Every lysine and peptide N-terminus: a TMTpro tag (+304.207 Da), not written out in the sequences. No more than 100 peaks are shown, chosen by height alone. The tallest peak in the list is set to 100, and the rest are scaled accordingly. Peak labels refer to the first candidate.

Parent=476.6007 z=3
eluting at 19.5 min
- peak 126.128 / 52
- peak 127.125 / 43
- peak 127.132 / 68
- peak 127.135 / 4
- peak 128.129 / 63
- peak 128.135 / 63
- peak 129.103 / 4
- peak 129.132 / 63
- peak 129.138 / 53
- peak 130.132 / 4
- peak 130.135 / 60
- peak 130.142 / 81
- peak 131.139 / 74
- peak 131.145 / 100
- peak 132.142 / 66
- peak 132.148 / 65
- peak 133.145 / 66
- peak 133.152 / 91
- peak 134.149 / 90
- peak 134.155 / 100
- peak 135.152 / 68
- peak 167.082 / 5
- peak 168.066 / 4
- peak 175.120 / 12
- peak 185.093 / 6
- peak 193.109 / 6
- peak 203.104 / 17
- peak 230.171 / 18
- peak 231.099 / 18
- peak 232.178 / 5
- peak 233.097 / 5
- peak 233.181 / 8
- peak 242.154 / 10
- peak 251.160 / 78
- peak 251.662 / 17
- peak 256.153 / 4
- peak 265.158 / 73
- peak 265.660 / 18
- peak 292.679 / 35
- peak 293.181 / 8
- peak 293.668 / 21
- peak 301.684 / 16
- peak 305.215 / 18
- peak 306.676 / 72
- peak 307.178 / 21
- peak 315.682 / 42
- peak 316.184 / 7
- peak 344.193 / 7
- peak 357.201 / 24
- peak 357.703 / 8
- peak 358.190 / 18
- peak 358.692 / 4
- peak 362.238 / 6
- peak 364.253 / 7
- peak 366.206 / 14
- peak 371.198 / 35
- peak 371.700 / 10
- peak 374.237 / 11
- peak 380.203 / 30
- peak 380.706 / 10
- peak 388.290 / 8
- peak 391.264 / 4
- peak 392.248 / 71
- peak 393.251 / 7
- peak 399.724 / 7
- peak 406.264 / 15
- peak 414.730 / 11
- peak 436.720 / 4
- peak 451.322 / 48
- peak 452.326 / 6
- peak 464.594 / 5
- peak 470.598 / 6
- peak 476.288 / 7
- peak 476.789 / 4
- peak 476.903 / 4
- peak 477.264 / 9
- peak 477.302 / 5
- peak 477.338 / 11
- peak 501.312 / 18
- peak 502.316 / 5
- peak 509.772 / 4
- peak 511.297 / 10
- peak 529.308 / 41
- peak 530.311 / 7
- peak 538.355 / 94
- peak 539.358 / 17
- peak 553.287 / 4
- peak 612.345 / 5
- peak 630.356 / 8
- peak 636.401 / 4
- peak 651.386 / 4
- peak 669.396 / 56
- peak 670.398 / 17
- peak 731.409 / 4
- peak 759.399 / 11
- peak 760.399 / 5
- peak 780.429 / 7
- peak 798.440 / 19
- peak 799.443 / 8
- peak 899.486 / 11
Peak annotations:
m/z 134.155: reporter ion
m/z 131.145: reporter ion
m/z 538.355: y2+
m/z 133.152: reporter ion
m/z 134.149: reporter ion
m/z 130.142: reporter ion
m/z 131.139: reporter ion
m/z 265.158: b2++
m/z 306.676: b3-H2O++
m/z 392.248: b1+
m/z 127.132: reporter ion
m/z 135.152: reporter ion
m/z 133.145: reporter ion
m/z 132.142: reporter ion
m/z 132.148: reporter ion
m/z 128.135: reporter ion
m/z 129.132: reporter ion
m/z 128.129: reporter ion
m/z 130.135: reporter ion
m/z 669.396: y3+
m/z 129.138: reporter ion
m/z 126.128: reporter ion
m/z 451.322: y1+
m/z 127.125: reporter ion
m/z 315.682: b3++
m/z 529.308: b2+
m/z 371.198: b4-H2O++
m/z 380.203: b4++
m/z 307.178: b3-H2O++ M+1
m/z 798.440: y4+
m/z 501.312: a2+
m/z 231.099: TE internal
m/z 305.215: whole tag
m/z 265.660: b2++ M+1
m/z 670.398: y3+ M+1
m/z 539.358: y2+ M+1
m/z 203.104: TE-CO internal
m/z 759.399: b4+
m/z 899.486: y5+
m/z 371.700: b4-H2O++ M+1
m/z 511.297: b2-H2O+
m/z 380.706: b4++ M+1
m/z 799.443: y4+ M+1
m/z 630.356: b3+
m/z 393.251: b1+ M+1
m/z 399.724: y4++
m/z 530.311: b2+ M+1
m/z 364.253: a1+
m/z 780.429: y4-H2O+
m/z 316.184: b3++ M+1
m/z 452.326: y1+ M+1
m/z 470.598: precursor-H2O+++
m/z 502.316: a2+ M+1
m/z 612.345: b3-H2O+
m/z 760.399: b4+ M+1
m/z 130.132: reporter ion
m/z 127.135: reporter ion
m/z 509.772: y6-H2O++
m/z 651.386: y3-H2O+
m/z 436.720: b5-H2O++
m/z 256.153: b2-H2O++
m/z 731.409: a4+
What it could be:
1. SHTEMSK, 99%
Modifications: only the fixed ones | Matched intensity: 83% | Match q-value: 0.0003 | Source protein: Rho-associated protein kinase 1 (Rock1, P70335) | Residues: 567-573 | Organism: Mus musculus | Measured neutral mass: 1426.780 Da | Stretches of unproven order: none

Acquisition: The sample analysed here came from Mus musculus. Recorded for this sample: run type: fraction series; material: hippocampus; fraction: 40. Proteolysis was carried out with trypsin. Instrument: Orbitrap Exploris 480 (fragmentation by HCD).